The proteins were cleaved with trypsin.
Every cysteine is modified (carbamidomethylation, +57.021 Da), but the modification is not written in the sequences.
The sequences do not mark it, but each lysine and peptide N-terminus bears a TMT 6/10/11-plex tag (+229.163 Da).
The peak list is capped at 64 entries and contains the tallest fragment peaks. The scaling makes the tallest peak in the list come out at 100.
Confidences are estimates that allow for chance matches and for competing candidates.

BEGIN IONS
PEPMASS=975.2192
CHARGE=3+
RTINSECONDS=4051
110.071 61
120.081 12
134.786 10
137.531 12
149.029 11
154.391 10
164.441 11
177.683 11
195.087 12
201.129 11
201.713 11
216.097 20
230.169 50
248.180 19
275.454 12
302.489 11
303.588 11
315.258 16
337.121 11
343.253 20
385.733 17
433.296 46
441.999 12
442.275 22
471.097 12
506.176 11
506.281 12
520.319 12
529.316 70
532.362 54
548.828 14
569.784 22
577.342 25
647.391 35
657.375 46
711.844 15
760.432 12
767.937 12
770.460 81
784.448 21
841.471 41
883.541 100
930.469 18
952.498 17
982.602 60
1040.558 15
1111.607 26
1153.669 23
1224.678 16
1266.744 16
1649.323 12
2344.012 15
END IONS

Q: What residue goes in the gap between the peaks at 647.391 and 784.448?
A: The gap is 137.057, which matches histidine (H), residue mass 137.059.

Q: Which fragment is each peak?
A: y2 +GK = 433.296 | y3 +V = 532.362 | y4 +D = 647.391 | y5 +H = 784.448 | y6 +G = 841.471 | y8 +AQ = 1040.558 | y9 +A = 1111.607 | y10 +I = 1224.678 | b1 +I = 343.253 | b3 +AD = 529.316 | b4 +Q = 657.375 | b5 +L = 770.460 | b6 +I = 883.541 | b7 +V = 982.602 | b10 +GGG = 1153.669 | b11 +I = 1266.744 | y7-NH3 = 952.498 | a1 = 315.258 | int GH = 195.087 | int NT = 216.097 | Imm-H = 110.071 | Imm-F = 120.081 | cleaved tag = 230.169

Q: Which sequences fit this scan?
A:
1) IADQLIVGGGIANTFIAAQGHDVGK (0.99)

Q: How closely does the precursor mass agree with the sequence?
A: Compared with the calculated m/z (975.2184), the error amounts to +0.8 ppm.

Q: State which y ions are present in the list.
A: y2, y3, y4, y5, y6, y8, y9 and y10.

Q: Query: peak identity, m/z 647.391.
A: At m/z 647.391 the ion is y4, which denotes the last 4 residues (DVGK), charge 1+.